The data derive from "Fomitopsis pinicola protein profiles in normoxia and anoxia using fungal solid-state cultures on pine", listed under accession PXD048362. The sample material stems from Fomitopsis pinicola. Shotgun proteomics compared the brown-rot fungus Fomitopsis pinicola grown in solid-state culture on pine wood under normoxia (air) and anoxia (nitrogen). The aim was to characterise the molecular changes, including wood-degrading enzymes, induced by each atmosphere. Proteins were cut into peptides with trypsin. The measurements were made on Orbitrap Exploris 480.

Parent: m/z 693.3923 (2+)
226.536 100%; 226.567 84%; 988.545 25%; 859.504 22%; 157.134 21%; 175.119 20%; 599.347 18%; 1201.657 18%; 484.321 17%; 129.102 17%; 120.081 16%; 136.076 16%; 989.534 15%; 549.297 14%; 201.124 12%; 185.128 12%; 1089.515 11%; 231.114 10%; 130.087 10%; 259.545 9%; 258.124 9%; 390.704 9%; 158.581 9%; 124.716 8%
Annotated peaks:
y1 +R 175.119
y4 +VIP 484.321
y5 +D 599.347
y7 +FI 859.504
y8 +E 988.545
y11 +GGV 1201.657
b2 +LA 185.128
a2 157.134
immonium F 120.081
Peptide: LAGGVEFIDVIPR
Conf.: 0.99
Elemental formula: C64H104N16O18; Monoisotopic mass: 1384.7715 Da; Share of listed intensity explained: 34%; Measured neutral mass: 1384.770 Da; Order not fixed by the main ion series: L1-A2, G3-V5, F7-I8, V10-P12